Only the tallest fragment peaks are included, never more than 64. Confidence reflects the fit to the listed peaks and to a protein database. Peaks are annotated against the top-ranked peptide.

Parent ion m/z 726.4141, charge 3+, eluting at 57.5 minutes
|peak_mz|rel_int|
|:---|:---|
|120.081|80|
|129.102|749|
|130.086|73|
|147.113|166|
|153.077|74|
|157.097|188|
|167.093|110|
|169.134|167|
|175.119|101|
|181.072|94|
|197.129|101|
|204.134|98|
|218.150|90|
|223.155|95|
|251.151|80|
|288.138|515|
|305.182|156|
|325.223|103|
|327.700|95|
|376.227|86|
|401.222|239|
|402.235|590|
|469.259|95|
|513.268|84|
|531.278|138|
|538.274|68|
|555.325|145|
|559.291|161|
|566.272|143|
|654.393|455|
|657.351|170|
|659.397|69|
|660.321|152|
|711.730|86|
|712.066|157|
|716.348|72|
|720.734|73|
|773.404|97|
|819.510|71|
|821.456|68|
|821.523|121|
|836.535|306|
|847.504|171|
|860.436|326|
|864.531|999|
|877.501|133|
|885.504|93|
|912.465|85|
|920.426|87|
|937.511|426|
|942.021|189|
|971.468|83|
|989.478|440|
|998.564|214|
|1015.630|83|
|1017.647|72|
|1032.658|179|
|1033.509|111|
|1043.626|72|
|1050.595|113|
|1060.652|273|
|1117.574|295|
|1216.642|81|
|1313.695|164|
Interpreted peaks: 147.113 y1, 218.150 y2, 305.182 y3, 402.235 y4, 531.278 y5, 660.321 y6, 773.404 y7, 860.436 y8, 989.478 y9, 1117.574 y10, 559.291 y10^2+, 1216.642 y11, 1313.695 y12, 657.351 y12^2+, 157.097 b1, 555.325 b4, 654.393 b5, 327.700 b5^2+, 376.227 b6^2+, 864.531 b7, 1060.652 b9, 659.397 b11^2+, 130.086 y1-NH3, 513.268 y5-H2O, 971.468 y9-H2O, 847.504 b7-NH3, 1043.626 b9-NH3, 129.102 a1, 836.535 a7, 1032.658 a9, 720.734 p-NH3^3+, 169.134 internal VP-CO, 197.129 internal VP, 325.223 internal PVK
Top candidate: (carb)-LLERVPIPVKESIEEPSAK
ID confidence: 99%
Modified residues: carbamylation on the N-terminus; Formula: C97H165N25O31; Backbone bonds with an ion: 16 of 18; Taxon: Homo sapiens; Neutral mass: 2176.220 Da; Order not fixed by the main ion series: L2-R4

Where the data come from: The origin of the sample is Homo sapiens. Protease for the digest: trypsin. The experiment used HCD for fragmentation.